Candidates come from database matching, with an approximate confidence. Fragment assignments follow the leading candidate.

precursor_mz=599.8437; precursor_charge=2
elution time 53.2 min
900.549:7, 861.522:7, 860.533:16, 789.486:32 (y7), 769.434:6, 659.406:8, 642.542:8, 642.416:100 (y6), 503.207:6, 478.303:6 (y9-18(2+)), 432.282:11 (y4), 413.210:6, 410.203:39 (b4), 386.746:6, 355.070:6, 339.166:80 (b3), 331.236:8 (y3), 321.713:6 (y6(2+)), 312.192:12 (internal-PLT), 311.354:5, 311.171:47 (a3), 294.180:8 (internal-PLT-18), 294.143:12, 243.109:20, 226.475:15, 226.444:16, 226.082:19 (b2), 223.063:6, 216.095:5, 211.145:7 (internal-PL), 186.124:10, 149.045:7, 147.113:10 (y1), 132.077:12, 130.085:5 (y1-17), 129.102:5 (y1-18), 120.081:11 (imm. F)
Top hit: (-17.03)-QNIAFPLTLAK
Certainty: very high
Formula: C57H91N13O15
Monoisotopic mass: 1197.6758 Da
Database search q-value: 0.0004

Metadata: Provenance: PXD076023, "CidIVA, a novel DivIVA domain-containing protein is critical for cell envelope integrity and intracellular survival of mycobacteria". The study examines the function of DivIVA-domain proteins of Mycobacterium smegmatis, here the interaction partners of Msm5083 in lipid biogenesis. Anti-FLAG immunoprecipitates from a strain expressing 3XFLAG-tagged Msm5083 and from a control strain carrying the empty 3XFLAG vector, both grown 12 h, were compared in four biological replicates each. Sample conditions: organism: Mycobacterium smegmatis; material: cell lysate immunoprecipitate; treatment: anti-FLAG pull-down; time: 12 h growth. Proteolytic enzyme: trypsin. Fragmentation by HCD; spectra measured on orbitrap.